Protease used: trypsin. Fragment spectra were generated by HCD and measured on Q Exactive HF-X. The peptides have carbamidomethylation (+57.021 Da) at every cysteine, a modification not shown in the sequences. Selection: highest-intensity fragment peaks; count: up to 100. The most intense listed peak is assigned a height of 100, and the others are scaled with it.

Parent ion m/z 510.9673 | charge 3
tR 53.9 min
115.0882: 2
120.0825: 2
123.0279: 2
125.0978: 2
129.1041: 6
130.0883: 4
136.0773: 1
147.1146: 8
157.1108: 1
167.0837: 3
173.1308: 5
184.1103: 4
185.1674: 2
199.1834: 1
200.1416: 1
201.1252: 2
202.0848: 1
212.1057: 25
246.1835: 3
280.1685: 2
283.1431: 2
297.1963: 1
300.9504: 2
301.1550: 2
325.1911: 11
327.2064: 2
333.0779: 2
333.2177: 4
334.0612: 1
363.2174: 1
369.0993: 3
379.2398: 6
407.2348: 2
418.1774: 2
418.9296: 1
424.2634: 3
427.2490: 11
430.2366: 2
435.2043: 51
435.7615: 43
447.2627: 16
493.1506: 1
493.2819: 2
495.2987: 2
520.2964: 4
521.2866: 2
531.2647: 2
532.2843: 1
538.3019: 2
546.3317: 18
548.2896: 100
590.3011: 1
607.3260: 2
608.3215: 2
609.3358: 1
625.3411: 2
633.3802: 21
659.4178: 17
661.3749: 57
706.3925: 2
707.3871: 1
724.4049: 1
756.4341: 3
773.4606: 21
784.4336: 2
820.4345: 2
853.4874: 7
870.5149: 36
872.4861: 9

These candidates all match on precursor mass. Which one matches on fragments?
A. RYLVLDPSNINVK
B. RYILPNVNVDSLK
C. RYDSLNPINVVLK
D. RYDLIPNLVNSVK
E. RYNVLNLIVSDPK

It is D, RYDLIPNLVNSVK.

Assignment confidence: 0.99
Assignments: 129.1041 y1-H2O, 130.0883 y1-NH3, 136.0773 imm(Y), 147.1146 y1, 184.1103 PN-CO internal, 202.0848 NS internal, 212.1057 PN internal, 246.1835 y2, 283.1431 VNS-H2O internal, 301.1550 VNS internal, 325.1911 IPN internal, 327.2064 NLV internal, 333.2177 y3, 418.1774 b3-NH3, 424.2634 PNLV internal, 427.2490 y8-NH3(2+), 430.2366 y4-NH3, 435.2043 b3, 435.7615 y8(2+), 447.2627 y4, 493.2819 b8(2+), 520.2964 a4, 531.2647 b4-NH3, 538.3019 PNLVN internal, 546.3317 y5, 548.2896 b4, 625.3411 PNLVNS internal, 633.3802 a5, 659.4178 y6, 661.3749 b5, 756.4341 y7-NH3, 773.4606 y7, 853.4874 y8-NH3, 870.5149 y8